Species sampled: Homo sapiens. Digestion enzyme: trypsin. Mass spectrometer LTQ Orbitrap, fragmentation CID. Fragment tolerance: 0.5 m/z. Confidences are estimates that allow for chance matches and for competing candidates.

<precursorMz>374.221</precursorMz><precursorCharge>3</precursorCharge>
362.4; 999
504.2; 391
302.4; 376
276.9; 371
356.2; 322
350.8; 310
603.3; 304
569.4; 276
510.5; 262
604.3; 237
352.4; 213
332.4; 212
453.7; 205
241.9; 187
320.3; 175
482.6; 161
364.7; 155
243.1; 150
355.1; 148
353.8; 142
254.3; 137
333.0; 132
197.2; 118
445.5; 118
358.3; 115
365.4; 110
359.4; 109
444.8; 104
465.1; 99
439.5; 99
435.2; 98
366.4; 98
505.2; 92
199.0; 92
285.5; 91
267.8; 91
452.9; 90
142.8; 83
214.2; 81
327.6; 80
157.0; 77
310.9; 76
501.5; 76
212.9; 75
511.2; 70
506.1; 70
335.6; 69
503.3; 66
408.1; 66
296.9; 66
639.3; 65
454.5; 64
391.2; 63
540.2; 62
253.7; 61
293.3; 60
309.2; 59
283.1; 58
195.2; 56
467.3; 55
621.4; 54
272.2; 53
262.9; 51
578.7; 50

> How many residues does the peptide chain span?
10 residues long.

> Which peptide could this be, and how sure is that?
TIHLSSIRPP (confidence 99%)

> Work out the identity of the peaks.
195.2: y2-H2O
197.2: b2-H2O
241.9: y4++
276.9: b5++
285.5: y5++
352.4: b3
482.6: y4
510.5: y9++
569.4: y5
621.4: b6-H2O

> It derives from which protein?
Staphylococcal nuclease domain-containing protein 1 (SND1, Q7KZF4), residues 367 to 376.

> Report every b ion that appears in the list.
b3 and b5.

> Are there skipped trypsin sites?
No site was missed.

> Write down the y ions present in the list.
y4, y5 and y9.